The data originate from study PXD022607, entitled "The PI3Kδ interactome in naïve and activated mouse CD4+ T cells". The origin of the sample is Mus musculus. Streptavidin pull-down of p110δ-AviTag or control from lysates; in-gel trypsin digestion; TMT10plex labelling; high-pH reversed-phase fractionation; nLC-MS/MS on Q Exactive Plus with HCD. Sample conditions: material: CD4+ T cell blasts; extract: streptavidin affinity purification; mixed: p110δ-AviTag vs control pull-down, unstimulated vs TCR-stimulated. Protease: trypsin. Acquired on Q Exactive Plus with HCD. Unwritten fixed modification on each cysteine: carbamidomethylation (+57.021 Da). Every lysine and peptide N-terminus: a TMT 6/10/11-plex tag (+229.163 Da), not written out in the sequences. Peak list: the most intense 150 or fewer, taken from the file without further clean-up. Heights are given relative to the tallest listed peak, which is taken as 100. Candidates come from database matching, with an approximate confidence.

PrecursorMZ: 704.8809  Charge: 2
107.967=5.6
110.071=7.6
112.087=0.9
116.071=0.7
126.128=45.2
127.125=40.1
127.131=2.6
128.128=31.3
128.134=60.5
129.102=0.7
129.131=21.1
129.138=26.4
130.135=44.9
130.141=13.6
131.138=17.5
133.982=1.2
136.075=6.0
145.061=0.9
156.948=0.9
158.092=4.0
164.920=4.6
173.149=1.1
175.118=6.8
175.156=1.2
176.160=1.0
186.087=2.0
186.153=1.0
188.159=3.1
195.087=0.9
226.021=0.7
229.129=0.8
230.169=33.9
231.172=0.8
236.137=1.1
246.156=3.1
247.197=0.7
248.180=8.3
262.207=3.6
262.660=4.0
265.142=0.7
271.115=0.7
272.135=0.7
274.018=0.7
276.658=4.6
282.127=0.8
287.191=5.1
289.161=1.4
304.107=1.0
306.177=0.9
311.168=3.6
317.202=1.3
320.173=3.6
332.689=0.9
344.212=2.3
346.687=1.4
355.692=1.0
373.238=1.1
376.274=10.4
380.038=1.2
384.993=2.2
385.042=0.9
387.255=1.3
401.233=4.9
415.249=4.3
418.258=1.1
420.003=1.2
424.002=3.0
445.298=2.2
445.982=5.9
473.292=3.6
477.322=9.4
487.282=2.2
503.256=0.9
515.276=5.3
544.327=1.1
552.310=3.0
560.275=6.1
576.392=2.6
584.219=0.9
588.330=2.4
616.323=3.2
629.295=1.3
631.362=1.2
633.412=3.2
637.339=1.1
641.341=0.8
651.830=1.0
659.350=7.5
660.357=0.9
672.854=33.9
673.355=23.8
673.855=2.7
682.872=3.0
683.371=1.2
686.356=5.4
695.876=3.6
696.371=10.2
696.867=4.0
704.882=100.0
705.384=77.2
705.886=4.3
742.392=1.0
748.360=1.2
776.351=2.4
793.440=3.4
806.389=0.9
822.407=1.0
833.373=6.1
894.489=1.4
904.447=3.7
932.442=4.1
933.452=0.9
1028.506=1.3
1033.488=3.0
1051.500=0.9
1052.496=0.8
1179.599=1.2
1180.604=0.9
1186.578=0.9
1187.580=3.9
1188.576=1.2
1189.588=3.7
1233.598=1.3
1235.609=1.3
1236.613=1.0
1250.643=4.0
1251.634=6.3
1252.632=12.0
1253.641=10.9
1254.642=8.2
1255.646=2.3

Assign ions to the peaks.
mz,ion
126.128,reporter ion
127.125,reporter ion
127.131,reporter ion
128.128,reporter ion
128.134,reporter ion
129.131,reporter ion
129.138,reporter ion
130.135,reporter ion
130.141,reporter ion
131.138,reporter ion
230.169,intact tag
231.172,intact tag iso1
287.191,b1
373.238,a2
376.274,y1
401.233,b2
477.322,y2
487.282,a3
515.276,b3
576.392,y3
588.330,a4
616.323,b4
633.412,y4
695.876,p-H2O++
696.371,p-NH3++
696.867,p-NH3++ iso1
704.882,p++
705.384,p++ iso1
705.886,p++ iso2
748.360,a5
776.351,b5
793.440,y5
833.373,b6
894.489,y6
904.447,a7
932.442,b7
933.452,b7 iso1
1033.488,b8

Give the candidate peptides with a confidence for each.
GNNTCGVTK (confidence 99%)

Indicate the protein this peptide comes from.
Cathepsin W (Ctsw, P56203), residues 343 to 351.